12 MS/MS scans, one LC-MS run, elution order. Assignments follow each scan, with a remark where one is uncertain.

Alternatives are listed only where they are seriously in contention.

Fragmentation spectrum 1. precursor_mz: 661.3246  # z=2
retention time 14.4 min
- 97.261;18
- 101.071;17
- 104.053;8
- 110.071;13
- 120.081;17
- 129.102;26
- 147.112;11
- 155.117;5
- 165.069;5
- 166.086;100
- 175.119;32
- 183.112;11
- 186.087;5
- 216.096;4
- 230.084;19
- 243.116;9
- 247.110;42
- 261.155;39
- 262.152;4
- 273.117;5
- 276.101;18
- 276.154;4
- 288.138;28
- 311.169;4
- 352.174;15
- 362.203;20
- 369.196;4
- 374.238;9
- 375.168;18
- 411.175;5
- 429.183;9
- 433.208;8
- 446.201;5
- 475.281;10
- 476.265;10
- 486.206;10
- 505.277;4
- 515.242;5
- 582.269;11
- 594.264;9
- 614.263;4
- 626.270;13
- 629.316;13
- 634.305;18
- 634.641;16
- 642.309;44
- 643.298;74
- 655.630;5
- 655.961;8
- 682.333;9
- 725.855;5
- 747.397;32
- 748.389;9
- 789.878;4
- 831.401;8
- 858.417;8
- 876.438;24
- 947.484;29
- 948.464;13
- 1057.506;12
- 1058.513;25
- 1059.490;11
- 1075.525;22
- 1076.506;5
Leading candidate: VM(ox)QAQ(deam)GSQLTNK
Confidence: 95%
Also possible: none
PTMs: oxidation on M2 and deamidation on Q5
Theoretical neutral mass: 1320.6344 Da
Precursor error: +0.2 ppm
Bond coverage: 8 of 11
Fragment assignments:
b2: 247.110
y2: 261.155
y7: 747.397
y9: 947.484
y1-H2O: 129.102
y10-NH3: 1058.513
y8: 876.438
y10: 1075.525
y3: 362.203
b3: 375.168
Q immonium: 101.071
b2-CH4SO: 183.112
y1: 147.112
y4: 475.281
b4-NH3: 429.183
M immonium: 104.053
y8-H2O: 858.417
b4: 446.201
int GSQ: 273.117
b6-H2O: 614.263
b3-CH4SO: 311.169

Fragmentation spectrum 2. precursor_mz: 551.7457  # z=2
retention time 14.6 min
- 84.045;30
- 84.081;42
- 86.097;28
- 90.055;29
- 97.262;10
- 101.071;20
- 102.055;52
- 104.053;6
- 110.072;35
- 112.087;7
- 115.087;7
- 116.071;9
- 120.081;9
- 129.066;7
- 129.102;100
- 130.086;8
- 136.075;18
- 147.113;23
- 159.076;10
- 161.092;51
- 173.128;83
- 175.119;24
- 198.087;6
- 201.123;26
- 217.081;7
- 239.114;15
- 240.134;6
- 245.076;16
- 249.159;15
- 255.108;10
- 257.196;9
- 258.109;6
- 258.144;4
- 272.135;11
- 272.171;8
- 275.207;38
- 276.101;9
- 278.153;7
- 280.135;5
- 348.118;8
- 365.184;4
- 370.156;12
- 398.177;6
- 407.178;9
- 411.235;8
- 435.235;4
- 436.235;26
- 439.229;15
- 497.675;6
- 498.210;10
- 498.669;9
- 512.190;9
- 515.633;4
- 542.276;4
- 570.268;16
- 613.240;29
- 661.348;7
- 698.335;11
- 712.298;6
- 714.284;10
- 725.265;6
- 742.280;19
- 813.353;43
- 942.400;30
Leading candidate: TVTHMQDEAA
Confidence: 99%
Also possible: none
PTMs: none
Theoretical neutral mass: 1101.4761 Da
Precursor error: +0.7 ppm
Bond coverage: 6 of 9
Fragment assignments:
a2: 173.128
E immonium: 102.055
y2: 161.092
b7: 813.353
H immonium: 110.072
b8: 942.400
E-H2O immonium: 84.045
y1: 90.055
b2: 201.123
Q immonium: 101.071
b5: 570.268
b4: 439.229
int THM: 370.156
b9-H2O²⁺: 498.210
b7²⁺: 407.178
int HMQD: 512.190
a4: 411.235
M immonium: 104.053
b7-H2O²⁺: 398.177
a5: 542.276

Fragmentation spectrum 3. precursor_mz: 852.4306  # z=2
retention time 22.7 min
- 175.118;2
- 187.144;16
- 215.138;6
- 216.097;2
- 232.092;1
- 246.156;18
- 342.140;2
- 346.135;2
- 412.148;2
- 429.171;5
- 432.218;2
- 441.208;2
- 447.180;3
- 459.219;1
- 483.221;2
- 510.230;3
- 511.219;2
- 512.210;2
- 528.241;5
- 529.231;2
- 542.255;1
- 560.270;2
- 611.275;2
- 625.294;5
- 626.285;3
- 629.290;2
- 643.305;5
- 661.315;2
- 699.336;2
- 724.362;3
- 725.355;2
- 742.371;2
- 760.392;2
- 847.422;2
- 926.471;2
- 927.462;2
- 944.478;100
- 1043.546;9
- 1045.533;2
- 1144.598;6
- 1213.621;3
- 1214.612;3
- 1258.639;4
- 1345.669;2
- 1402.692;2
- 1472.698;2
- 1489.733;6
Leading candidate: none found

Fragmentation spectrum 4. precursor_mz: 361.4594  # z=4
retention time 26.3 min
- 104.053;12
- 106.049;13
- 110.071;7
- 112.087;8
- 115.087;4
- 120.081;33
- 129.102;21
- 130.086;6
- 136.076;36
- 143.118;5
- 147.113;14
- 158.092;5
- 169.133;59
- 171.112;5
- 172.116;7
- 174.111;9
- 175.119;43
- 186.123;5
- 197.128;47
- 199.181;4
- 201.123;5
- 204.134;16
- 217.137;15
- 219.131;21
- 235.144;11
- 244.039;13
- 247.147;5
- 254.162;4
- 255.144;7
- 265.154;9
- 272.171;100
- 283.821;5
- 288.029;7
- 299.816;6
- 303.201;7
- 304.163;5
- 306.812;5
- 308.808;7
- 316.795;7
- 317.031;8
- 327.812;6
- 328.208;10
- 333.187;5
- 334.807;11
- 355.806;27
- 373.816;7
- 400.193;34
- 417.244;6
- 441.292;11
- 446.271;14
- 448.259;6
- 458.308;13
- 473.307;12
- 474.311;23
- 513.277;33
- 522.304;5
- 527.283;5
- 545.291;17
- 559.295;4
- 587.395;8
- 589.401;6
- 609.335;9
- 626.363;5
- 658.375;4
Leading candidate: KTISDIIAGRDPR with an M+1 precursor
Confidence: 80%
Also possible: none
Fragment assignments:
y2: 272.171
y1: 175.119
int AGRD: 400.193
b5: 545.291
R-NH3 immonium: 112.087
y2-NH3: 255.144
y1-NH3: 158.092
b5-H2O: 527.283
b6: 658.375
y2-H2O: 254.162

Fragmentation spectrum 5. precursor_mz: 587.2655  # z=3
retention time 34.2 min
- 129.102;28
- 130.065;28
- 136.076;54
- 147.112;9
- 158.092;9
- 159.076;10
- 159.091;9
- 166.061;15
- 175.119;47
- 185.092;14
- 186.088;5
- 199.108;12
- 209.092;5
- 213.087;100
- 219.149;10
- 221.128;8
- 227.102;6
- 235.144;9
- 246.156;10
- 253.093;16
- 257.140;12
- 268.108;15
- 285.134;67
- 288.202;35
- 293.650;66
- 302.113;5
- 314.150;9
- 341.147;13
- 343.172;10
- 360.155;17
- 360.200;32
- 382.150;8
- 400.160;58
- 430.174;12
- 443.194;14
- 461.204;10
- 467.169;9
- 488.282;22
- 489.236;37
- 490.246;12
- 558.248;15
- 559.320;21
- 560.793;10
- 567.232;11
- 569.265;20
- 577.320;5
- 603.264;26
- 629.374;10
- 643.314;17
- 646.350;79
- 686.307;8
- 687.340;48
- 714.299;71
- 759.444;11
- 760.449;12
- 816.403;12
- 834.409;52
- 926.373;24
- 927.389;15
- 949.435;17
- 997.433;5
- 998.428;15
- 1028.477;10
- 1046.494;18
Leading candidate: no reliable match

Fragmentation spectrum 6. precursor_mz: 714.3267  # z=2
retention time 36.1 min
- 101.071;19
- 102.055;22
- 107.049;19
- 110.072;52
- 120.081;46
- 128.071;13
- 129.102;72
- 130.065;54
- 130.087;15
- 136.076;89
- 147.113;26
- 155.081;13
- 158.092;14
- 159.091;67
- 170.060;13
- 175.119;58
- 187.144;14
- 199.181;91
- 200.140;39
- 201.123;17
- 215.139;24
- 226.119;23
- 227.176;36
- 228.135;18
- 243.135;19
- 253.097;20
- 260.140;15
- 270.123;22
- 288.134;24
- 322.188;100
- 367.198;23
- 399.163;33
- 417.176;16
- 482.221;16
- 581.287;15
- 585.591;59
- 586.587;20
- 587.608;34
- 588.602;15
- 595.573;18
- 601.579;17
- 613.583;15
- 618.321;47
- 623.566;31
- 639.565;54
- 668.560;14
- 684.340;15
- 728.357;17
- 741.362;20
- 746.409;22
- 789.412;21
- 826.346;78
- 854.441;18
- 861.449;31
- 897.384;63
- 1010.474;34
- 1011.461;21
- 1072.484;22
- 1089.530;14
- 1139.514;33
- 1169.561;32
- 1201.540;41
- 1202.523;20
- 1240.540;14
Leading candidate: WTELAGC(cam)TADFR with an M+1 precursor
Confidence: 90%
Also possible: none
PTMs: carbamidomethylation on C7
Theoretical neutral mass: 1425.6347 Da
Bond coverage: 6 of 11
Fragment assignments:
y2: 322.188
y7: 826.346
W immonium: 159.091
y8: 897.384
y1: 175.119
F immonium: 120.081
y9: 1010.474
b3-H2O: 399.163
y10: 1139.514
b2: 288.134
E immonium: 102.055
b2-H2O: 270.123
b3: 417.176
a2: 260.140
y1-NH3: 158.092

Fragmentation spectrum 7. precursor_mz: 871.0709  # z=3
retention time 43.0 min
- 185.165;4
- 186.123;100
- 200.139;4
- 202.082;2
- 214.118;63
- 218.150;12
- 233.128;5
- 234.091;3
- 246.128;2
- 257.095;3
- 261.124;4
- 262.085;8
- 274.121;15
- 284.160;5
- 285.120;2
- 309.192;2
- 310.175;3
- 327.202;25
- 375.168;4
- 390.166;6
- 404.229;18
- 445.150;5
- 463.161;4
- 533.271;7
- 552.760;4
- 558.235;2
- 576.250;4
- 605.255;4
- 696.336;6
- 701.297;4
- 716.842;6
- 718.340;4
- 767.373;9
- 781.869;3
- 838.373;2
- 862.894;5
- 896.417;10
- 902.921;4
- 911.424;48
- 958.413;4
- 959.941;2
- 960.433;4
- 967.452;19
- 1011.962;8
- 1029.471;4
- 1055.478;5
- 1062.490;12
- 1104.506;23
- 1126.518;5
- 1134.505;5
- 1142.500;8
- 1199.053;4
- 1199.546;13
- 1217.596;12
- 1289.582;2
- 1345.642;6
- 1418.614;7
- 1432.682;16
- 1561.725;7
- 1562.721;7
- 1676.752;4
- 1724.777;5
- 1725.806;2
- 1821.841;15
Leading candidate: NVLC(cam)TSNPYESELHAEAYEWAK
Confidence: 90%
Also possible: none
PTMs: carbamidomethylation on C4
Theoretical neutral mass: 2610.1697 Da
Precursor error: +8.1 ppm
Bond coverage: 12 of 21
Fragment assignments:
a2: 186.123
b2: 214.118
b3: 327.202
y9: 1104.506
y8: 967.452
y3: 404.229
int LC(cam): 274.121
y20²⁺: 1199.546
y2: 218.150
y10: 1217.596
y7: 896.417
y6: 767.373
int C(cam)T: 262.085
y13: 1562.721
y4: 533.271
int PYE: 390.166
y5: 696.336
int PY-CO: 233.128
y2-H2O: 200.139
int PY: 261.124
y15-H2O²⁺: 902.921
int LC(cam)T: 375.168
y16-NH3²⁺: 960.433
int C(cam)TSN: 463.161
y9²⁺: 552.760
int C(cam)T-CO: 234.091
y13²⁺: 781.869
b3-NH3: 310.175
b3-H2O: 309.192
int LC(cam)-CO: 246.128
y16-H2O²⁺: 959.941
int SN: 202.082

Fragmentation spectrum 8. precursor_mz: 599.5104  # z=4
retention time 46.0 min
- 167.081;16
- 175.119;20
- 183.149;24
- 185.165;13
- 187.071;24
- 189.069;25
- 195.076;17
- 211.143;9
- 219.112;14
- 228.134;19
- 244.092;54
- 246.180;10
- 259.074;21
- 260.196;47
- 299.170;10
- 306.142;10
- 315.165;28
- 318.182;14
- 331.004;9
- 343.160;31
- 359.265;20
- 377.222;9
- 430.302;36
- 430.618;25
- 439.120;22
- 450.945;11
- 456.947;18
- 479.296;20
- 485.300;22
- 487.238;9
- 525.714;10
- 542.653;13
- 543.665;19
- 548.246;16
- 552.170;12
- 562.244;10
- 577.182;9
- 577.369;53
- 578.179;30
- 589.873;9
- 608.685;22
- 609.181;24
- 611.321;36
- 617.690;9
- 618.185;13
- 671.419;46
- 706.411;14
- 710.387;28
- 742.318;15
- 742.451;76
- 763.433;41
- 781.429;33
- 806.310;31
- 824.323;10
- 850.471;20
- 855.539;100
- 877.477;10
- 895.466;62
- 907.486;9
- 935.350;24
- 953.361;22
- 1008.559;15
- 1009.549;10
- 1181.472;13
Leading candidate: EM(ox)FREDEPMPLTSGEFAVLK with an iron(III) ion in place of three protons (+52.911 Da); the site is not settled
Confidence: 85%
Also possible: EMFREDEPM(ox)PLTSGEFAVLK with an iron(III) ion in place of three protons (+52.911 Da); the site is not settled - 5%
Fragment assignments for the first candidate:
y5: 577.369
y2: 260.196
y7: 763.433
y4: 430.302
b9-NH3²⁺: 609.181
b6²⁺: 439.120
b9-H2O²⁺: 608.685
y8: 850.471
y3: 359.265
int FRED: 548.246
y6: 706.411
int FAV: 318.182
b8²⁺: 552.170
b9²⁺: 617.690

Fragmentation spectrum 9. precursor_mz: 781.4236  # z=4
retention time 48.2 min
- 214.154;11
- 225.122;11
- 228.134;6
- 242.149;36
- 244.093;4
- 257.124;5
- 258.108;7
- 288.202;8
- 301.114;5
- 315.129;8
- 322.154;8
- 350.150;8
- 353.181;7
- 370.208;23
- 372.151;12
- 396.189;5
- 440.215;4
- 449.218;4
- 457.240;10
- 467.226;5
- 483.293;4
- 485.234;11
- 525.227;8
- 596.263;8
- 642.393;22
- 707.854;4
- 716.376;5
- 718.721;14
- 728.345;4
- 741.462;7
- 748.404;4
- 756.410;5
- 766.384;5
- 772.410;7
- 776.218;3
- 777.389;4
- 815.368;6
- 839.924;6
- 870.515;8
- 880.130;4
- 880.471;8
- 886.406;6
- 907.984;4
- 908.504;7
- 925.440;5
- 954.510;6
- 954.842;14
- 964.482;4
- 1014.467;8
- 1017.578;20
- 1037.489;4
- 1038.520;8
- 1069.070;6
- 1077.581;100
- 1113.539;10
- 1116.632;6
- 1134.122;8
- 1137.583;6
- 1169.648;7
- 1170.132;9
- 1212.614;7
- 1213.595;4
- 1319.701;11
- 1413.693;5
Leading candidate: LQELGGGEAIPLEGREENIVFEVPKELR with an M+1 precursor
Confidence: 90%
Also possible: none
PTMs: none
Theoretical neutral mass: 3120.6455 Da
Bond coverage: 12 of 27
Fragment assignments:
y18²⁺: 1077.581
b2: 242.149
y5: 642.393
y8: 1017.578
y18³⁺: 718.721
y24²⁺: 1319.701
a2: 214.154
b2-NH3: 225.122
y24³⁺ iso1: 880.471
y19²⁺: 1134.122
y2: 288.202
y7: 870.515
int GGEA: 315.129
y6: 741.462
y20²⁺: 1169.648
b3-H2O: 353.181
int QE: 258.108
y9: 1116.632
y18-NH3²⁺: 1069.070
int NI: 228.134
int GGGE: 301.114
y19³⁺: 756.410
y15²⁺: 907.984
y24³⁺: 880.130
int EN: 244.093

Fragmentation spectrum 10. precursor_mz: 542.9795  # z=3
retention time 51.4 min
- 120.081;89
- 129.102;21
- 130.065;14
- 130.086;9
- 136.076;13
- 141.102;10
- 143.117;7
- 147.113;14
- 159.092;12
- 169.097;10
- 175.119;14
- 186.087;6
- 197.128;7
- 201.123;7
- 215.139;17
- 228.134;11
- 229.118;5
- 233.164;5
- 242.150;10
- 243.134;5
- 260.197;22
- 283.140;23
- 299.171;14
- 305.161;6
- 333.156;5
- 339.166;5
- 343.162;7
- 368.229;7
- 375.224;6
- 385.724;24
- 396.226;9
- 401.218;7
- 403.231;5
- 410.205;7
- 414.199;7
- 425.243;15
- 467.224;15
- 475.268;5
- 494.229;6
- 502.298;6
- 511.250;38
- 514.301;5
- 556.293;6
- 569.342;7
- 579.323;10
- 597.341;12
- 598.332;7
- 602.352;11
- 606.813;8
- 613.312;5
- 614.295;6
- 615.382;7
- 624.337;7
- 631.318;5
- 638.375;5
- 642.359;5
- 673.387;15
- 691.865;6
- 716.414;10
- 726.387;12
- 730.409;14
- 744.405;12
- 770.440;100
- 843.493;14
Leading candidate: no confident match

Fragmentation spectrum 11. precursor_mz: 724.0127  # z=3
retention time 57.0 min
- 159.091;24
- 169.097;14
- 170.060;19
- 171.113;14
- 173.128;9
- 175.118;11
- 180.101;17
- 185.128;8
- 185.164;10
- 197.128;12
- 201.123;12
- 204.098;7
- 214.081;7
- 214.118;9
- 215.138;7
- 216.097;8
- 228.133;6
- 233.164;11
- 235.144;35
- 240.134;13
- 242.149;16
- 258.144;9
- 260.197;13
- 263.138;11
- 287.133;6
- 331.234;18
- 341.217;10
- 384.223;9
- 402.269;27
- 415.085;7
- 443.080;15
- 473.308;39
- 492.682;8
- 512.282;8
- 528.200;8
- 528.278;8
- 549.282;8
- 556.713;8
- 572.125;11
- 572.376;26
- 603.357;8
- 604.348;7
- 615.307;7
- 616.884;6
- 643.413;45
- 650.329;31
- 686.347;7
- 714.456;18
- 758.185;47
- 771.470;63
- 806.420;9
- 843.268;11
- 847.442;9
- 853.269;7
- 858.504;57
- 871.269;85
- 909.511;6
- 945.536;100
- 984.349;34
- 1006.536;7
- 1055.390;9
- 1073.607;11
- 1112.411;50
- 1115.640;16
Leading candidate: LM(ox)EEEGILAGISSGAAVAAALK with an iron(III) ion in place of three protons (+52.911 Da) (unlocalised)
Confidence: 90%
Also possible: none
Fragment assignments:
y11: 945.536
b7: 871.269
y9: 771.470
y10: 858.504
b10: 1112.411
b6: 758.185
y7: 643.413
y5: 473.308
b8: 984.349
y4: 402.269
y6: 572.376
y3: 331.234
y8: 714.456
int LAG: 242.149
y13: 1115.640
b3: 443.080
int GI: 171.113
y2: 260.197
int GIS-H2O: 240.134
int IS: 201.123
b2-CH4SO: 197.128
b4: 572.125
int GIS: 258.144
int AAA: 214.118
b9: 1055.390
int IS-CO: 173.128
int LA: 185.128
int SGA: 216.097
a3: 415.085
int SGAA: 287.133

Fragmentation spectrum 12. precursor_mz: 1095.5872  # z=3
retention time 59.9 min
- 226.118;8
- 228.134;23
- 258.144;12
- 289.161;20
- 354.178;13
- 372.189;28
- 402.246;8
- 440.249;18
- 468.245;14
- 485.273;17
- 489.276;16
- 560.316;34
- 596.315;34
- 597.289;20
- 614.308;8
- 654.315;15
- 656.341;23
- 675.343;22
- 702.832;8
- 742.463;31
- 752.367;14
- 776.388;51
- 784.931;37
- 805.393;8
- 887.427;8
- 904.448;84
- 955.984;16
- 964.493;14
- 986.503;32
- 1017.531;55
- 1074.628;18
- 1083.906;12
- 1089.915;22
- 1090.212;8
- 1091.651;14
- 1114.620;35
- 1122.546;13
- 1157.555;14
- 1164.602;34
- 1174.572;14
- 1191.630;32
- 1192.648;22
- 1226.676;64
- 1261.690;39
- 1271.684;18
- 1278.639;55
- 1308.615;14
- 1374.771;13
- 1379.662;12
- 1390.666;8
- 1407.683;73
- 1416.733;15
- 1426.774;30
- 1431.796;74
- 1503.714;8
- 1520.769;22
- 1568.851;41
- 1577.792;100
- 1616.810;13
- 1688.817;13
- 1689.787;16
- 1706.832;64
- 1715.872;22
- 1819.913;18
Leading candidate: AQTAQNLHNNSP(ox)IVLVHGLFGSLDNLGVLAR
Confidence: 15%
Also possible: AQTAQNLH(ox)NNSPIVLVHGLFGSLDNLGVLAR - 15%
Fragment assignments for the first candidate:
y14: 1431.796
y15: 1568.851
y12: 1261.690
y15²⁺: 784.931
y11: 1114.620
y7: 742.463
b4: 372.189
precursor-NH3³⁺: 1089.915
b18²⁺: 955.984
y13: 1374.771
b4-H2O: 354.178
int GSL: 258.144

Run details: Protease for the digest: trypsin. Fragmentation was carried out by HCD.